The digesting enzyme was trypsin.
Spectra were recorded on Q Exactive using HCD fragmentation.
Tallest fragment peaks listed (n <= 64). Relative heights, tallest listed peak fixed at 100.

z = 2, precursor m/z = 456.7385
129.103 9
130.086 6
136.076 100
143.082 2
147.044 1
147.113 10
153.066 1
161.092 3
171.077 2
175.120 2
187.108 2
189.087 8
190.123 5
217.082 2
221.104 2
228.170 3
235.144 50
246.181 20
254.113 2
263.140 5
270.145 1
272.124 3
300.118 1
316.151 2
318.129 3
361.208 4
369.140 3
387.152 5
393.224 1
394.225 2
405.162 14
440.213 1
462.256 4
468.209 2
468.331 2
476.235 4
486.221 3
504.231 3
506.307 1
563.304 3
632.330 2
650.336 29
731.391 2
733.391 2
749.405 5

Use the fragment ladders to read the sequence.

Neutral mass 911.462 Da (precursor m/z 456.7385, 2+).

y series read C-terminus first; origin at water plus a proton (19.018):
y1 147.113: +128.095 = K
y2 246.181: +99.068 = V
y3 361.208: +115.027 = D
y4 462.256: +101.048 = T
y5 563.304: +101.048 = T
y6 650.336: +87.032 = S
y7 749.405: +99.069 = V
MH+ exceeds the last y ion by 163.06, corresponding to Y

Sequence matched: YVSTTDVK (theoretical mass 911.460 Da).

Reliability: 0.99
Matched peaks: y1-H2O+ = 129.103, y1-NH3+ = 130.086, immonium Y = 136.076, y1+ = 147.113, internal-ST-CO = 161.092, internal-ST-H2O = 171.077, internal-VS = 187.108, internal-ST = 189.087, internal-TD = 217.082, y2-H2O+ = 228.170, a2+ = 235.144, y2+ = 246.181, b2+ = 263.140, internal-TTD-H2O = 300.118, internal-TDV = 316.151, internal-TTD = 318.129, y3+ = 361.208, internal-STTD = 405.162, y4+ = 462.256, y5+ = 563.304, y6-H2O+ = 632.330, y6+ = 650.336, y7-H2O+ = 731.391, y7+ = 749.405